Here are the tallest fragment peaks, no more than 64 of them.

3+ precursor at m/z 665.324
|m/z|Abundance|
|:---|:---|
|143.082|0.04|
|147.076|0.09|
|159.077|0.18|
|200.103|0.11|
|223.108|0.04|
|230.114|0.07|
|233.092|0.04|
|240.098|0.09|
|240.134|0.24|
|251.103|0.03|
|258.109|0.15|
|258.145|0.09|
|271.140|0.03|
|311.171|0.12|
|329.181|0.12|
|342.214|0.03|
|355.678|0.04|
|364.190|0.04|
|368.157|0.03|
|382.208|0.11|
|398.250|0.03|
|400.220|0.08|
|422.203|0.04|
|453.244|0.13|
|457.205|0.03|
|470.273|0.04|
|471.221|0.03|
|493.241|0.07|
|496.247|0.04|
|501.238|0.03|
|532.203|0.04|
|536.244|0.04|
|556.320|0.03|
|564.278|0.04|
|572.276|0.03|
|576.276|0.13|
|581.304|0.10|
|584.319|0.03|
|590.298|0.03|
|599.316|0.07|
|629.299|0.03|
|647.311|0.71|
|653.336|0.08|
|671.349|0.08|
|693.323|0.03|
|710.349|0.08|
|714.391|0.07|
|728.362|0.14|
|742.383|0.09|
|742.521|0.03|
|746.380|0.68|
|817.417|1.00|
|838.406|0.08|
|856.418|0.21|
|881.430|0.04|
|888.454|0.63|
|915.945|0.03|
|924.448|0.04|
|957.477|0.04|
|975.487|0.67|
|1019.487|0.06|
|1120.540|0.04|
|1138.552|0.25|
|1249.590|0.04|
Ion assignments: {"147.076": "y2 +AG", "576.276": "y6", "647.311": "y7 +A", "746.380": "y8 +V", "817.417": "y9 +A", "888.454": "y10 +A", "975.487": "y11 +S", "1138.552": "y12 +Y", "258.145": "b2 +EK", "329.181": "b3 +A", "400.220": "b4 +A", "599.316": "b6 +AQ", "728.362": "b7 +E", "856.418": "b8 +Q", "1019.487": "b9 +Y", "924.448": "b18++", "629.299": "y7-H2O", "957.477": "y11-H2O", "1120.540": "y12-H2O", "1249.590": "y13-NH3", "240.134": "b2-H2O", "311.171": "b3-H2O", "382.208": "b4-H2O", "453.244": "b5-H2O", "581.304": "b6-H2O", "710.349": "b7-H2O", "355.678": "b7-H2O++", "838.406": "b8-H2O", "501.238": "b9-H2O++", "143.082": "int AA", "159.077": "int SA", "200.103": "int AQ", "223.108": "int YS-CO", "230.114": "int SAA", "233.092": "int YS-H2O", "240.098": "int QE-H2O", "251.103": "int YS", "258.109": "int QE", "271.140": "int AAQ", "342.214": "int KAAA", "398.250": "int AVAR", "457.205": "int AQEQ"}
Match: EKAAAQEQYSAAVARGESAG (high)
Mods: none
Protein's organism: Bos taurus
Order taken from the database: E1-K2, A5-Q6, R15-S18, A19-G20

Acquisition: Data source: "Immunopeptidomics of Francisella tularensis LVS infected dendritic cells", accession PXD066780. Protease treatment was omitted before the peptides were measured. These spectra were measured on Q Exactive.